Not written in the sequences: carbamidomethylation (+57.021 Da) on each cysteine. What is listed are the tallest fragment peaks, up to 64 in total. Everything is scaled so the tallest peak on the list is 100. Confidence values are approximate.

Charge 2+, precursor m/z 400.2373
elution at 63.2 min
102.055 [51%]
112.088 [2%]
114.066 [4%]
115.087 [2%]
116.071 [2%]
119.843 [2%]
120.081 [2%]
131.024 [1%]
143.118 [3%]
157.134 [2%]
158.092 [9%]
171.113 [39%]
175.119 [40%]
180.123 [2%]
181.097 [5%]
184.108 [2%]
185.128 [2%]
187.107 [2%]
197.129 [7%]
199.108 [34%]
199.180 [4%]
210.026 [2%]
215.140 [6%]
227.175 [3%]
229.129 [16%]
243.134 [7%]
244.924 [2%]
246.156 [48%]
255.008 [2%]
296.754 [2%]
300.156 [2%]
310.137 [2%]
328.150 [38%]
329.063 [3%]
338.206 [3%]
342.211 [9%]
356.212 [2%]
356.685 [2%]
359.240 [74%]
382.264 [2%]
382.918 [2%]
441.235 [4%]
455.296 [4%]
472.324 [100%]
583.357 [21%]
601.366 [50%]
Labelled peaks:
ion	m/z
y4	472.32
y3	359.24
immonium E	102.06
y5	601.37
y1	175.12
a2	171.11
b3	328.15
b2	199.11
y5-H2O	583.36
y1-NH3	158.09
y3-NH3	342.21
internal EI	243.13
internal EI-CO	215.14
b2-H2O	181.10
b4	441.24
y4-NH3	455.30
internal IA	185.13
a3	300.16
internal IA-CO	157.13
b3-H2O	310.14
immonium R-NH3	112.09
Top hit: TPEIAIR
How sure: probable
Chemical formula: C35H62N10O11
Monoisotopic mass: 798.4600 Da
Precursor mass error: +0.1 ppm
Explained intensity: 80%
Organism: Mus musculus
Precursor neutral mass: 798.460 Da
Specificity: one end was not made by the enzyme
Residues whose order the peaks leave open: T1-P2, A5-I6

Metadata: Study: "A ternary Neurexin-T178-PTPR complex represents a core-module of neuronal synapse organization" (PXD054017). Species listed for the study: Mus musculus and Rattus norvegicus. Cleavage enzyme: trypsin.